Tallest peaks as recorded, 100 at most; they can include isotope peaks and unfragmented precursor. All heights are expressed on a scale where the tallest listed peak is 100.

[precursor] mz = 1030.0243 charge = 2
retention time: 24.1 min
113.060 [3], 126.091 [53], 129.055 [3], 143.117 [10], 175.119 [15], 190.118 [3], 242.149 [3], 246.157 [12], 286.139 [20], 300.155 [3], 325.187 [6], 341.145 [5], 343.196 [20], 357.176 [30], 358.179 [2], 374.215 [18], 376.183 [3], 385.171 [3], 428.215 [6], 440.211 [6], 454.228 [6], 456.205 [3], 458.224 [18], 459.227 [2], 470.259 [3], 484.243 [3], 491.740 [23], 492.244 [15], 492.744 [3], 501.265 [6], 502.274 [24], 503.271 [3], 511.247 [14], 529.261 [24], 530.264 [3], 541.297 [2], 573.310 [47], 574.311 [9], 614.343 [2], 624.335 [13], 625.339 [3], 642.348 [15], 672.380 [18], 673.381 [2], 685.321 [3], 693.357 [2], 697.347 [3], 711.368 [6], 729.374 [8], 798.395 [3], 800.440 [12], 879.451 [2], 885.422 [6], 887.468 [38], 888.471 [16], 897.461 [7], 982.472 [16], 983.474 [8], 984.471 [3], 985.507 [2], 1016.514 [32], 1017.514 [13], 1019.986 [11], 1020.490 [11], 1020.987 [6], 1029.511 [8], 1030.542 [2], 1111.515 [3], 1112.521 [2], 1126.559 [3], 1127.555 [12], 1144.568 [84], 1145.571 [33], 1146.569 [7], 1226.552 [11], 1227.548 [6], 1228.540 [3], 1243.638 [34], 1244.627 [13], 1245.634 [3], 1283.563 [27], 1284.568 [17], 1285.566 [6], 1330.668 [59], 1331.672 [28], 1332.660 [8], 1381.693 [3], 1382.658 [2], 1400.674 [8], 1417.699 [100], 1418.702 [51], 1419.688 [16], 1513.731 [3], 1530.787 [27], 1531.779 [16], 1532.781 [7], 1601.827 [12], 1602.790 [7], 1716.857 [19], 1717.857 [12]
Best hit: (+42.01)-TAKDALSSVQESQVAQQAR (65%); else TAK(+42.01)DALSSVQESQVAQQAR (30%)
From protein: Apolipoprotein C-III (APOC3, P02656); Taxon: Homo sapiens
Marked peaks for the first candidate: 175.119 is y1 | 246.157 is y2 | 374.215 is y3 | 502.274 is y4 | 573.310 is y5 | 672.380 is y6 | 800.440 is y7 | 887.468 is y8 | 1016.514 is y9 | 1144.568 is y10 | 1243.638 is y11 | 1330.668 is y12 | 1417.699 is y13 | 1530.787 is y14 | 1601.827 is y15 | 1716.857 is y16 | 343.196 is b3 | 458.224 is b4 | 529.261 is b5 | 642.348 is b6 | 729.374 is b7 | 1126.559 is y10-H2O | 1127.555 is y10-NH3 | 1400.674 is y13-NH3 | 325.187 is b3-H2O | 440.211 is b4-H2O | 511.247 is b5-H2O | 624.335 is b6-H2O | 711.368 is b7-H2O | 798.395 is b8-H2O | 897.461 is b9-H2O | 501.265 is a5 | 300.155 is int(DAL) | 357.176 is int(VQE) | 358.179 is int(VQE) M+1 | 459.227 is b4 M+1 | 530.264 is b5 M+1 | 574.311 is y5 M+1 | 625.339 is b6-H2O M+1 | 673.381 is y6 M+1 | 888.471 is y8 M+1 | 1017.514 is y9 M+1 | 1145.571 is y10 M+1 | 1146.569 is y10 M+2 | 1331.672 is y12 M+1 | 1418.702 is y13 M+1 | 1531.779 is y14 M+1 | 1532.781 is y14 M+2 | 1717.857 is y16 M+1

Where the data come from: The biological material was derived from Homo sapiens. The proteins were cleaved with trypsin. Tandem mass spectra were obtained by HCD.